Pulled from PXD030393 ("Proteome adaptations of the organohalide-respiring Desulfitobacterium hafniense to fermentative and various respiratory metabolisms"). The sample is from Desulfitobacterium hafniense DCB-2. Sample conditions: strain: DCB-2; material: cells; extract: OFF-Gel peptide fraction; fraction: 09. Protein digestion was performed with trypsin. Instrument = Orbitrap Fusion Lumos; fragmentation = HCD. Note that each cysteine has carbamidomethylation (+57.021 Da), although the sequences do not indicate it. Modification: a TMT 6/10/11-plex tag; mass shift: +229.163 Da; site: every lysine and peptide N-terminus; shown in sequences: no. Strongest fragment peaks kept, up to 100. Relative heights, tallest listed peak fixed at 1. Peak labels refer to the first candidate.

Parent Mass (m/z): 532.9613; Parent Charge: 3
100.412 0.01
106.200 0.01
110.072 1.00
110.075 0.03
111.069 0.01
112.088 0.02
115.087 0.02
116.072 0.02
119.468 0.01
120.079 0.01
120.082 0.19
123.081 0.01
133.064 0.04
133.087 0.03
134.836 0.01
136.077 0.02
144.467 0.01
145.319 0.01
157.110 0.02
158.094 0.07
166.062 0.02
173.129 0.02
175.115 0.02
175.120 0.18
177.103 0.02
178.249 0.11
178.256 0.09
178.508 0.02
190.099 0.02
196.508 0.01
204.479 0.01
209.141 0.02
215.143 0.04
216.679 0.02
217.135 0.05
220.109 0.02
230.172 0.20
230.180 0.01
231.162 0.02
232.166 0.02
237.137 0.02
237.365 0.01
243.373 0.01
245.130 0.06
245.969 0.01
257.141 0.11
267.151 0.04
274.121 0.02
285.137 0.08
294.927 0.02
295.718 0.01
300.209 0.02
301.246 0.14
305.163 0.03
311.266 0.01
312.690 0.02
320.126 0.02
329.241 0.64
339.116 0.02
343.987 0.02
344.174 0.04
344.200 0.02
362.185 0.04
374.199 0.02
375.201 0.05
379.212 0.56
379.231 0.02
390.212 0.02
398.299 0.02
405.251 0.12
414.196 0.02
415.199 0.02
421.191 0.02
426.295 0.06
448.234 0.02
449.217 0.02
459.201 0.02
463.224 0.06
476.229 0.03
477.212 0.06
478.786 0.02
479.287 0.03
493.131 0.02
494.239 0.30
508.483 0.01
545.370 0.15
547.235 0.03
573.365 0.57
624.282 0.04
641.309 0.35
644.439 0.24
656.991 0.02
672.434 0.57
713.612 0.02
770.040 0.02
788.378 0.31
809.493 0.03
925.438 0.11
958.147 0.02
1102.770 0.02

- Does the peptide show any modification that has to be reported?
  No, none.

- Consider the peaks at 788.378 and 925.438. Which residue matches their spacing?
  Taking the difference yields 137.060, in agreement with histidine (H), residue mass 137.059.

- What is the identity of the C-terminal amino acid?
  The residue is arginine (R).

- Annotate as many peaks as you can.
  imm(H) (110.072); imm(R-17) (112.088); imm(F) (120.082); y1-18 (157.110); y1-17 (158.094); y1 (175.120); int. VH-28 (209.141); int. PF-28 (217.135); tag ion (230.172); int. VH (237.137); int. PF (245.130); int. HF-28 (257.141); int. HF (285.137); a1 (301.246); y2-17 (305.163); int. FDG (320.126); b1 (329.241); int. PFV (344.200); y3-17 (362.185); y3 (379.212); a2 (398.299); b5^2+ (405.251); b2 (426.295); y7^2+ (463.224); y4-18 (476.229); y4-17 (477.212); b6^2+ (478.786); b6^2+ isotope (479.287); y4 (494.239); a3 (545.370); int. HFFD (547.235); b3 (573.365); y5-17 (624.282); y5 (641.309); a4 (644.439); b4 (672.434); y6 (788.378); b5 (809.493); y7 (925.438)

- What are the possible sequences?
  {"VPFVHFFDGFR": "99%"}

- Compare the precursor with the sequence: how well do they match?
  By calculation the m/z is 532.9557, which means an error of +10.6 ppm.